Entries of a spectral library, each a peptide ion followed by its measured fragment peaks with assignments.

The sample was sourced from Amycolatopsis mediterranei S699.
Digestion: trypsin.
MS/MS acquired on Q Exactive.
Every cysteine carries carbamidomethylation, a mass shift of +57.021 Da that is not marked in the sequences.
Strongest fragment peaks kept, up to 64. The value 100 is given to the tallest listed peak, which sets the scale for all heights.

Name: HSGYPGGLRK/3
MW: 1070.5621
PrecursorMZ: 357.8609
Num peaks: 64
84.045 6
84.081 20 immonium K-NH3
86.097 30 immonium L/I
88.040 7
102.056 4
110.071 69 immonium H
112.088 3 immonium R-NH3
115.087 8
120.081 13
127.087 3 PG-CO internal
129.102 19 y1-H2O
130.086 8 y1-NH3
136.075 52 immonium Y
141.102 2
143.082 3
143.117 8 GL-CO internal
147.113 9 y1
154.086 7
155.082 4 PG internal
158.093 3
171.112 3 GL internal
175.119 12
197.128 10
207.113 2
209.098 9
225.098 26 b2
227.103 2
234.098 9
237.163 4 y4^2
242.659 3
250.152 7
252.109 4
264.108 7 b3-H2O
271.621 3 b5^2
274.187 5
282.119 26 b3
286.187 2 y2-NH3
288.191 7
303.214 5 y2
308.125 2 SGY internal
314.200 52 y6^2
345.222 10
351.858 2 prec-H2O^3
352.189 3 prec-NH3^3
384.234 5 GGLR internal
385.220 3
399.176 12
402.245 29
416.295 4 y3
417.187 41 a4
427.170 14 b4-H2O
445.182 87 b4
456.294 2 y4-NH3
457.247 2
473.318 31 y4
484.261 3
499.298 9
512.329 3
513.312 6 y5-NH3
530.340 100 y5
569.337 3
610.362 2 y6-NH3
627.392 30 y6
697.373 5
Assignment confidence: very strong

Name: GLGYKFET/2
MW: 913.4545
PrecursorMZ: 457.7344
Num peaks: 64
70.066 10
72.081 24
74.061 7 immonium T
84.045 9 immonium E-H2O
84.081 12 immonium K-NH3
86.097 77 immonium L/I
89.071 27
101.071 5
102.055 7 y1-H2O
110.072 19
120.066 17 y1
120.081 8 immonium F
129.102 50
136.075 15 immonium Y
141.066 3
143.118 100 a2
158.092 4
166.049 6
171.113 19 b2
175.119 19
183.076 25
193.097 4
197.129 3
199.180 5
200.103 60
208.235 3
227.176 3
228.134 3 b3
231.097 3 y2-H2O
235.119 3
247.108 12
253.093 7
271.175 5
277.118 3
288.202 19
306.150 4
313.187 8
320.148 4
349.187 6 GYK internal
366.175 5
405.213 3 KFE internal
412.749 5
417.246 4
426.737 6
427.247 3
478.243 7
484.252 6
487.298 9
488.281 22
496.254 15 GYKF internal
502.228 8
524.271 8 y4
540.793 3
598.328 3
601.366 38
616.340 23
625.295 12
639.289 3
714.450 45
715.443 22
716.423 3
744.356 8 y6
750.372 3
825.484 5
Assignment confidence: strong

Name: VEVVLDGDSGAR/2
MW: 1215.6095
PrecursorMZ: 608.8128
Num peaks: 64
84.081 2
86.097 43 immonium L/I
102.055 5 immonium E
120.081 7
129.103 9
147.112 9
157.097 2
159.076 2
171.149 16 VV-CO internal
173.128 4
175.119 8 y1
178.052 5
185.165 51
186.087 2
187.071 2
199.144 10 VV internal
201.123 40 a2
208.801 6
210.025 11
212.021 2
213.159 21
229.118 100 b2
240.134 2
246.154 5 y2
258.145 7
262.118 16
270.181 6
276.154 9
288.201 2
289.206 5
312.228 2 VVL internal
328.186 55 b3
333.154 16
342.126 2
342.202 2
347.191 17
375.198 5
390.209 29 y4
399.258 4 a4
417.178 4
427.254 8 b4
434.205 2
441.270 5 EVVL internal
461.233 5
462.198 6
490.224 6
562.257 38 y6
590.292 2
591.286 4
619.267 8
677.284 53 y7
705.864 7
706.357 2
732.353 7
790.367 75 y8
819.383 24
871.423 2 y9-H2O
889.247 2
889.436 50 y9
948.429 5
987.424 4
988.505 39 y10
1005.447 86
1104.514 10
Assignment confidence: very strong

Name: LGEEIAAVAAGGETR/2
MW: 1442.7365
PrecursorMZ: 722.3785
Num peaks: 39
136.075 8
159.091 10
171.112 8 b2
175.118 25 y1
178.053 30
187.071 9 GE internal
198.088 6
208.668 16
208.690 11
210.025 11
255.150 7
259.093 7 EE internal
272.174 28
297.123 5
300.160 8
316.113 24 GEE internal
411.183 6 b4-H2O
429.197 35 b4
497.257 6
500.236 6
514.286 7
519.251 26 y5
543.279 6
571.270 6
590.292 34 y6
613.318 6 b6
661.325 61 y7
670.328 6
700.364 32
760.395 49 y8
761.384 7
831.428 62 y9
902.469 100 y10
903.460 24
931.472 7
943.438 7
1015.537 20
1143.530 32
1144.564 11
Assignment confidence: very strong